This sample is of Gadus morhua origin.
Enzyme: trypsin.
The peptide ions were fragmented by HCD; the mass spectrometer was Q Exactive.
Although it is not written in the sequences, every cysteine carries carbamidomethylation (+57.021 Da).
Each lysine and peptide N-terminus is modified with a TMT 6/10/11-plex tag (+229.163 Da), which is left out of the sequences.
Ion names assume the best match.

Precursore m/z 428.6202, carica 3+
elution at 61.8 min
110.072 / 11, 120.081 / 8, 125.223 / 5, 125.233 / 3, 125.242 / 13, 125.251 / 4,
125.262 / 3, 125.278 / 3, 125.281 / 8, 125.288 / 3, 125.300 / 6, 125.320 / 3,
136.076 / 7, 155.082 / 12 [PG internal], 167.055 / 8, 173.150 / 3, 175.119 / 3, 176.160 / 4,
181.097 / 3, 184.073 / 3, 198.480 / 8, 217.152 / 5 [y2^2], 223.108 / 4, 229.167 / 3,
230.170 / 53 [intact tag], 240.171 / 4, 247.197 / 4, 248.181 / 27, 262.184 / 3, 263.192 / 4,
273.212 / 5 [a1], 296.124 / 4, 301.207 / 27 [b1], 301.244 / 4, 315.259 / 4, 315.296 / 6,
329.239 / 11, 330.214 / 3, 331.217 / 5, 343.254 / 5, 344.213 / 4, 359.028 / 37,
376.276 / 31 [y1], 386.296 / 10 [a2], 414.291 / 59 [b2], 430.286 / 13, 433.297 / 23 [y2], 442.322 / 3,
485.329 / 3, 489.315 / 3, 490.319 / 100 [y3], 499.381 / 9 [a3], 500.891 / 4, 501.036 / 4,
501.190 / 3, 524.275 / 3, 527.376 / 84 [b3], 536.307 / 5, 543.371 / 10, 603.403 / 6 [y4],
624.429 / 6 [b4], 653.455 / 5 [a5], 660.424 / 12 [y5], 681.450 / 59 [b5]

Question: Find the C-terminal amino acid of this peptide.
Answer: Lysine, symbol K.

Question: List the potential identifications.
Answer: ALLPGIGGK - secure

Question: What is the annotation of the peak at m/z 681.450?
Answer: The annotation at m/z 681.450 is b5, which stands for the first 5 residues (ALLPG), charge 1+.

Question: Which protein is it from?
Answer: Uncharacterized protein (A0A8C4ZC76), residues 35 to 43 (not unique: other genes encoding it, 1).

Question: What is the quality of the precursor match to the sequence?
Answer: m/z (calc) = 428.6199; error = +0.7 ppm.

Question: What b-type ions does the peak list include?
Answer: b1, b2, b3, b4 and b5.